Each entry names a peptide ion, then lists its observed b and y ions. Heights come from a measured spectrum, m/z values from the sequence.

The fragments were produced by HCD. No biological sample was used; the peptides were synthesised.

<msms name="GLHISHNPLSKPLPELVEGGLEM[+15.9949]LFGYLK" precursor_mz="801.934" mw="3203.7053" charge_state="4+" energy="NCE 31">
<mass>147.113 171.113 260.197 308.172 380.198 421.256 428.725 480.282 540.967 578.661 622.323 627.350 645.347 736.379 740.434 759.390 810.946 867.489 917.023 966.521 969.526 1010.055 1016.512 1038.565 1056.558 1095.108 1118.600 1159.629 1184.653 1186.618 1243.639</mass>
<int>61 38 53 34 40 32 29 66 17 39 17 69 18 18 60 75 33 78 46 24 50 21 100 91 25 18 17 36 29 24 52</int>
<annotation>"y1" "b2" "y2" "b3" "b7²⁺" "b4" "b8²⁺" "y4" "b15³⁺" "b16³⁺" "y11²⁺" "y5" "b6" "y13²⁺" "y6" "b7" "b15²⁺" "b16²⁺" "b17²⁺" "y26³⁺" "b9" "b19²⁺" "y8" "b20²⁺" "b10" "b21²⁺" "y20²⁺" "b22²⁺" "b11" "y10" "y11"</annotation>
</msms>

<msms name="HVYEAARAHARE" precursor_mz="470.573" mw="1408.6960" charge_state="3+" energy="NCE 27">
<mass>237.135 414.212 441.239 505.760 529.241 583.295 587.292 636.826</mass>
<int>21 1 5 5 1 1 100 54</int>
<annotation>"b2" "b7²⁺" "y8²⁺" "y9²⁺" "b4" "y5" "y10²⁺" "y11²⁺"</annotation>
</msms>

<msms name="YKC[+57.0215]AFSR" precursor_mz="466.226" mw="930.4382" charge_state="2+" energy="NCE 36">
<mass>175.119 262.120 262.151 292.166 320.647 384.695 409.219 452.196 480.257 523.233 640.287 768.382</mass>
<int>10 1 4 6 1 11 8 3 26 1 100 8</int>
<annotation>"y1" "b4²⁺" "y2" "b2" "y5²⁺" "y6²⁺" "y3" "b3" "y4" "b4" "y5" "y6"</annotation>
</msms>

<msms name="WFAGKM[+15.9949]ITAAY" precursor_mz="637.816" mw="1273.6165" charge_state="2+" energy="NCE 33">
<mass>182.081 253.118 334.155 405.192 476.241 511.760 590.309 870.439 941.476 1022.513</mass>
<int>100 32 29 14 8 7 8 9 20 12</int>
<annotation>"y1" "y2" "b2" "b3" "b8²⁺" "b9²⁺" "b5" "y8" "y9" "b9"</annotation>
</msms>

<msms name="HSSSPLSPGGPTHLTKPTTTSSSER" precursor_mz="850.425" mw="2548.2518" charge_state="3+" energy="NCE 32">
<mass>175.119 225.098 304.162 312.130 391.194 399.162 478.226 483.230 547.278 553.267 565.258 609.299 621.797 654.344 666.305 678.339 696.331 722.873 728.863 767.353 792.910 821.923 841.436 850.434 868.401 878.945 907.427 927.471 965.453 970.987 1004.480 1027.529 1076.056 1093.548 1105.527 1119.572 1163.088 1194.596 1206.604 1242.586 1307.680 1355.670 1444.739 1642.839 1853.935 1940.967</mass>
<int>8 57 1 7 1 17 2 2 6 1 3 6 20 2 3 21 13 6 8 4 13 5 2 100 4 4 3 58 95 17 1 4 35 17 8 12 30 31 24 3 12 1 3 1 2 1</int>
<annotation>"y1" "b2" "y2" "b3" "y3" "b4" "y4" "y9²⁺" "y10²⁺" "b12²⁺" "y5" "b6" "b13²⁺" "y12²⁺" "y6" "b14²⁺" "b7" "y13²⁺" "b15²⁺" "y7" "b16²⁺" "y15²⁺" "b17²⁺" "y16²⁺" "y8" "y17²⁺" "b10" "y18²⁺" "y9" "y19²⁺" "b11" "y20²⁺" "y21²⁺" "y10" "b12" "y22²⁺" "y23²⁺" "y11" "y24²⁺" "b13" "y12" "b14" "y13" "y15" "y18" "y19"</annotation>
</msms>

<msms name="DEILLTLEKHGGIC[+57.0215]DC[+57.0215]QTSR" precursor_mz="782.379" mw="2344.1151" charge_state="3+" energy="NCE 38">
<mass>175.119 245.077 262.151 358.161 363.199 471.245 491.257 645.769 651.288 709.817 766.315 774.338 830.880 881.404 926.345 937.946 994.488 1039.430 1096.451 1153.472 1290.531 1418.626</mass>
<int>14 100 2 37 5 7 2 26 36 11 7 3 6 12 13 6 6 2 15 52 26 6</int>
<annotation>"y1" "b2" "y2" "b3" "y3" "b4" "y4" "y11²⁺" "y5" "y12²⁺" "y6" "y13²⁺" "y14²⁺" "y15²⁺" "y7" "y16²⁺" "y17²⁺" "y8" "y9" "y10" "y11" "y12"</annotation>
</msms>

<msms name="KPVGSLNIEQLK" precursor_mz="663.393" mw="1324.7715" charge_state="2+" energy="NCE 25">
<mass>147.113 226.155 260.197 325.223 382.245 388.255 517.298 533.798 599.346 630.382 744.425 938.531 1001.563 1066.589 1100.631 1179.673 1197.684</mass>
<int>15 22 9 16 4 5 6 21 100 5 7 18 41 29 38 16 42</int>
<annotation>"y1" "b2" "y2" "b3" "b4" "y3" "y4" "b10²⁺" "y11²⁺" "y5" "y6" "b9" "y9" "b10" "y10" "b11" "y11"</annotation>
</msms>

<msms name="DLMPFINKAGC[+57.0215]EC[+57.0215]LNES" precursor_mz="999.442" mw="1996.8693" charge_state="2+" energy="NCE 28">
<mass>106.050 229.118 235.092 349.135 360.159 457.212 462.219 604.280 622.250 688.820 717.364 751.293 768.836 819.866 831.407 882.399 885.386 946.921 959.502 968.345 1030.539 1039.382 1087.560 1167.477 1247.591 1281.520 1376.634 1394.604 1638.725</mass>
<int>2 90 5 22 22 7 9 8 8 5 13 3 5 100 3 3 22 15 3 5 11 8 6 11 4 25 5 7 3</int>
<annotation>"y1" "b2" "y2" "y3" "b3" "b4" "y4" "b5" "y5" "b12²⁺" "b6" "y6" "b13²⁺" "y14²⁺" "b7" "b15²⁺" "y15²⁺" "b16²⁺" "b8" "y8" "b9" "y9" "b10" "y10" "b11" "y11" "b12" "y12" "y14"</annotation>
</msms>

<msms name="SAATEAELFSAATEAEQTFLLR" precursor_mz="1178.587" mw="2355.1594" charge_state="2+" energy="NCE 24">
<mass>175.119 288.203 401.287 460.204 531.241 548.355 649.403 660.284 773.368 777.462 906.504 920.436 948.989 977.541 1007.468 1013.510 1078.505 1099.552 1106.584 1149.542 1207.632 1250.590 1278.669 1349.706 1436.738 1583.806 1696.891</mass>
<int>29 20 27 11 16 17 22 44 65 18 19 60 11 49 50 10 37 9 36 37 91 12 92 100 97 75 24</int>
<annotation>"y1" "y2" "y3" "b5" "b6" "y4" "y5" "b7" "b8" "y6" "y7" "b9" "y17²⁺" "y8" "b10" "y18²⁺" "b11" "y20²⁺" "y9" "b12" "y10" "b13" "y11" "y12" "y13" "y14" "y15"</annotation>
</msms>

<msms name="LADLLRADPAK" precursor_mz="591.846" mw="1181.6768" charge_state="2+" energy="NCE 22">
<mass>147.113 185.128 218.150 300.155 315.203 413.239 442.272 483.274 499.785 501.267 518.793 535.304 657.368 753.462 770.452 868.489 883.536 965.541 998.563 1036.579</mass>
<int>10 1 2 2 100 1 6 1 3 1 1 2 1 1 2 95 1 2 3 10</int>
<annotation>"y1" "b2" "y2" "b3" "y3" "b4" "y8²⁺" "b9²⁺" "y9²⁺" "y5" "b10²⁺" "y10²⁺" "y6" "b7" "y7" "b8" "y8" "b9" "y9" "b10"</annotation>
</msms>

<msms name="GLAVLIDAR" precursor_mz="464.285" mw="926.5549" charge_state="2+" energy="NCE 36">
<mass>171.113 175.119 242.150 246.156 294.179 341.218 361.183 454.302 474.267 587.351 686.420 757.457</mass>
<int>59 13 39 100 1 3 12 1 18 49 20 27</int>
<annotation>"b2" "y1" "b3" "y2" "y5²⁺" "b4" "y3" "b5" "y4" "y5" "y6" "y7"</annotation>
</msms>

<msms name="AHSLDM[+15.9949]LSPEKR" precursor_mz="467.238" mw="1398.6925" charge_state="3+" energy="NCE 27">
<mass>152.111 175.119 209.103 262.627 265.158 296.135 303.214 308.674 336.145 365.216 392.687 409.219 432.257 436.203 438.734 496.247 524.246 529.309 549.250 552.790 596.306 616.341 664.835 671.282 729.425 784.366 871.398 876.461 991.488 1097.493</mass>
<int>3 7 45 1 22 4 15 14 22 1 8 1 3 16 7 9 14 100 1 7 71 37 3 35 10 10 3 1 2 1</int>
<annotation>"y2²⁺" "y1" "b2" "b5²⁺" "y4²⁺" "b3" "y2" "y5²⁺" "b6²⁺" "y6²⁺" "b7²⁺" "b4" "y3" "b8²⁺" "y7²⁺" "y8²⁺" "b5" "y4" "b10²⁺" "y9²⁺" "y10²⁺" "y5" "y11²⁺" "b6" "y6" "b7" "b8" "y7" "y8" "b10"</annotation>
</msms>

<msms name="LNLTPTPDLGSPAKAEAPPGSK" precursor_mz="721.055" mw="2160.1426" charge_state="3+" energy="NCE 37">
<mass>147.113 228.134 234.145 291.166 341.218 388.219 442.266 442.745 485.272 526.790 556.309 570.306 598.817 655.359 685.352 712.873 756.389 761.399 803.428 811.923 860.449 884.484 910.973 955.521 964.510 1052.573 1139.605 1196.627 1309.711 1424.738 1521.791</mass>
<int>4 100 5 4 15 26 5 1 91 6 19 2 3 16 6 3 15 37 1 5 7 5 2 3 1 23 5 11 5 2 5</int>
<annotation>"y1" "b2" "y2" "y3" "b3" "y4" "b4" "y9²⁺" "y5" "y11²⁺" "y6" "y12²⁺" "y13²⁺" "y14²⁺" "y7" "y15²⁺" "y8" "y16²⁺" "b16²⁺" "y17²⁺" "y18²⁺" "y9" "y19²⁺" "y10" "b20²⁺" "y11" "y12" "y13" "y14" "y15" "y16"</annotation>
</msms>

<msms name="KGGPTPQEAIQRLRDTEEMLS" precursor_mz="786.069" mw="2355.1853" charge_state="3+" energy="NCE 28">
<mass>106.050 186.124 219.134 441.246 632.344 781.404 824.450 939.495 958.481 1009.005 1057.531 1069.537 1086.042 1114.552</mass>
<int>6 6 15 5 4 14 30 7 38 6 18 12 27 100</int>
<annotation>"y1" "b2" "y2" "b5" "b12²⁺" "y13²⁺" "b15²⁺" "b17²⁺" "y16²⁺" "y17²⁺" "y18²⁺" "b19²⁺" "y19²⁺" "y20²⁺"</annotation>
</msms>